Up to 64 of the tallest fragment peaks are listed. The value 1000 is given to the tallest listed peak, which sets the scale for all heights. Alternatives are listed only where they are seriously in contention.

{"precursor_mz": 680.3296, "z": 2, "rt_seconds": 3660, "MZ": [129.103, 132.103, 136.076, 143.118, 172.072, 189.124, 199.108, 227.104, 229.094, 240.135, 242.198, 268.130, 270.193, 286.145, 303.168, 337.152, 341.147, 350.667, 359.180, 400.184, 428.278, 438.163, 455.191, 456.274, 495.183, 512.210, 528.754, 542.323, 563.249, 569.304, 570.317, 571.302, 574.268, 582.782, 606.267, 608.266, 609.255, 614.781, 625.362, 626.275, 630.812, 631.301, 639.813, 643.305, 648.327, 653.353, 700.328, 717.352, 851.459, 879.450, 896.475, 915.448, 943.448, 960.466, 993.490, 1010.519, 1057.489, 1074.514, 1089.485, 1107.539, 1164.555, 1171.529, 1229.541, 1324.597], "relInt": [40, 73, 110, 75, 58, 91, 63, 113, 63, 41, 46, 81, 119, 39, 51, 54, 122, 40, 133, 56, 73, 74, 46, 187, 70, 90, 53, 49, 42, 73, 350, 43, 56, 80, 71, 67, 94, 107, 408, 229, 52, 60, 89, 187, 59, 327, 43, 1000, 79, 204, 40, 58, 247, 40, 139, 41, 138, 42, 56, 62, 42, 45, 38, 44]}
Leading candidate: RLWNM[+15.9949]PENNGL (99%)
Formula: C58H90N18O18S; Share of listed intensity explained: 70%; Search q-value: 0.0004; Protein: Lariat debranching enzyme (DBR1, Q9UK59); Observed mass: 1358.645 Da; Order taken from the database: R1-L2, P6-E7
Interpreted peaks:
132.103  y1
172.072  int NG
189.124  y2
199.108  int PE-CO
227.104  int PE
229.094  int NN
242.198  a2
270.193  b2
286.145  y3-NH3
303.168  y3
341.147  int PEN
350.667  b5-NH3++
359.180  b5++
400.184  y4-NH3
428.278  a3
455.191  int PENN
456.274  b3
512.210  int PENNG
542.323  a4
570.317  b4
606.267  b10-NH3++
614.781  b10++
626.275  y6-NH3
643.305  y6
648.327  precursor-CH4SO++
653.353  b5-CH4SO
700.328  b5-NH3
717.352  b5
879.450  b7-CH4SO
915.448  a7
943.448  b7
993.490  b8-CH4SO
1057.489  b8
1107.539  b9-CH4SO
1164.555  b10-CH4SO
1171.529  b9

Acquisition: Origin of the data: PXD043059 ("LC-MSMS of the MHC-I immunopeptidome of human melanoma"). Species of origin: Homo sapiens. The sample: extract: MHC class I immunoprecipitated peptides. There was no protease digestion in this experiment. Spectrometer: orbitrap.